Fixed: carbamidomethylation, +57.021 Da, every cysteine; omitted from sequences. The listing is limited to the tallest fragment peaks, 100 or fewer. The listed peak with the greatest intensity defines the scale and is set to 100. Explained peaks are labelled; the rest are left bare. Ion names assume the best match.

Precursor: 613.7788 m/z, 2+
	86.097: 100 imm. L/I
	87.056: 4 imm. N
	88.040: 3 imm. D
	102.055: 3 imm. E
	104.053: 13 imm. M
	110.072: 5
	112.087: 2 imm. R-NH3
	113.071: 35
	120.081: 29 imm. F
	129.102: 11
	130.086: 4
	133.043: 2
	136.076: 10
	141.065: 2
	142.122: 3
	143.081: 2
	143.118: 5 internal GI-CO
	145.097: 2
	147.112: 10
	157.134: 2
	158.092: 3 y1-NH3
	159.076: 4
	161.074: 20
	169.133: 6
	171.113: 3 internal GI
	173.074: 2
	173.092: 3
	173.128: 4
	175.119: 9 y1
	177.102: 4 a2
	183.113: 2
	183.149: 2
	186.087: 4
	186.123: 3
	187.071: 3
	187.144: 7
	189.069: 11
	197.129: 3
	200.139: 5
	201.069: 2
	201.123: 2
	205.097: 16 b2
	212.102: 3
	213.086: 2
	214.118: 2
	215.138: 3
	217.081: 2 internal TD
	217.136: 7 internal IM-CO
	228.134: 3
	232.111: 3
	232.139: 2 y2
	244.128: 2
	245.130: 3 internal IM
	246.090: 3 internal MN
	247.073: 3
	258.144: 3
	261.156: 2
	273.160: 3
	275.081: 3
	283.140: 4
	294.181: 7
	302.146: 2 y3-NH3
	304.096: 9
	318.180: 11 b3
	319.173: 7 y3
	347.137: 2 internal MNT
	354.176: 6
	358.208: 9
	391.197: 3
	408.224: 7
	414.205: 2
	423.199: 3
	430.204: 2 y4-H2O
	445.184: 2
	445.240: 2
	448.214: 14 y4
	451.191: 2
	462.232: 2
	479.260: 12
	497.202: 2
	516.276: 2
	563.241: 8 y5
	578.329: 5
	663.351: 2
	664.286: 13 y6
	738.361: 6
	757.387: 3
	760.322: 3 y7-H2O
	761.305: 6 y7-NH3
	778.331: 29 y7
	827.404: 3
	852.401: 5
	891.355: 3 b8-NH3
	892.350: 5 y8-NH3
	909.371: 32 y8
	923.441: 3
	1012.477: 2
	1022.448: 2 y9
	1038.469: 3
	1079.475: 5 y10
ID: FGIMNTDESGR (99%)
Chemical formula: C50H79N15O19S
Monoisotopic mass: 1225.5397 Da
Precursor mass error: +2.7 ppm
Explained intensity: 53%
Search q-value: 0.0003
Observed mass: 1225.543 Da
Residues the ladder does not order: none
Likely co-fragmented peptide: GMDANCVANFK [z=2] - y1 147.112, b2 189.069, y2 294.181, b3 304.096, y3 408.224, y4 479.260, y5 578.329, y6 738.361, y7 852.401, y8 923.441, y9 1038.469

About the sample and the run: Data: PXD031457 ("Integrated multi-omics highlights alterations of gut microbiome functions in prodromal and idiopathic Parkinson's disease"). The sample: organism: human gut metagenome; material: feces. Digest: trypsin. The spectra were recorded on Q Exactive HF.